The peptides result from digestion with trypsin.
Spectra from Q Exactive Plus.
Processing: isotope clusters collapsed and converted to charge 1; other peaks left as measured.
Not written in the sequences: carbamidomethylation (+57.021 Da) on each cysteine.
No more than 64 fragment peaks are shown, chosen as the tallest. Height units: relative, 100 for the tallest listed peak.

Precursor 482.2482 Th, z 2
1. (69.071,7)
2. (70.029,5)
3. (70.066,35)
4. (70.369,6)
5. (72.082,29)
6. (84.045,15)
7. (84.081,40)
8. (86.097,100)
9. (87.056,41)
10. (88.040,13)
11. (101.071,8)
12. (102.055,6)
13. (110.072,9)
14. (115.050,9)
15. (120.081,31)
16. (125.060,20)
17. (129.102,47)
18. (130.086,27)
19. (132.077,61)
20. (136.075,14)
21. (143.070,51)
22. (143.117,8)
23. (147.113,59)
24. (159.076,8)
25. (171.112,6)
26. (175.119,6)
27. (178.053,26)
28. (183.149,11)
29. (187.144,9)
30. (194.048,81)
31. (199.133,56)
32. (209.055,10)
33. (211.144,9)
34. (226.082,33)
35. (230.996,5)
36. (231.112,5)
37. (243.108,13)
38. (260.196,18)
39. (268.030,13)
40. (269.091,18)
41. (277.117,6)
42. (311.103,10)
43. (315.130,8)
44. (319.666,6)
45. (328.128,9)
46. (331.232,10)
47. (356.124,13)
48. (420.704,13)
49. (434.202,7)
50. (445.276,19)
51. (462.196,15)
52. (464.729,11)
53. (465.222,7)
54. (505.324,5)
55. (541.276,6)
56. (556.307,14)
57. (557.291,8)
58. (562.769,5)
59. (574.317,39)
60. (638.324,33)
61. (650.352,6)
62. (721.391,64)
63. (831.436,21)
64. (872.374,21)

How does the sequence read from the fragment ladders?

Precursor record: m/z 482.2482 | charge 2+ | neutral mass 962.482 Da.

Start at 19.018 (water plus a proton) and follow the y series from the C-terminus:
y1 147.113: +128.095 = K
y2 260.196: +113.083 = L/I
y3 331.232: +71.036 = A
y4 445.276: +114.044 = N
y5 574.317: +129.041 = E
y6 721.391: +147.074 = F
From the end of the y ladder to the whole peptide (MH+): 242.10 = a gap, perhaps N + Q

Partial sequence: (242.10 Da)FENALK. Mass does not tell L from I, so L stands for either.

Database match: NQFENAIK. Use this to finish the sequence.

NQ weighs 242.102, for the gap of 242.10.
Its calculated mass is 962.482 Da, and the precursor gives 962.482.

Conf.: very strong
Marked peaks: {"imm(E-H2O)": 84.045, "imm(K-NH3)": 84.081, "imm(L/I)": 86.097, "a1": 87.056, "imm(Q)": 101.071, "imm(E)": 102.055, "imm(F)": 120.081, "y1-H2O": 129.102, "y1-NH3": 130.086, "y1": 147.113, "b2-NH3": 226.082, "b2": 243.108, "y2": 260.196, "internal ENA": 315.130, "y3": 331.232, "y4": 445.276, "internal FENA": 462.196, "y5-H2O": 556.307, "y5-NH3": 557.291, "y5": 574.317, "y6": 721.391, "y7-H2O": 831.436}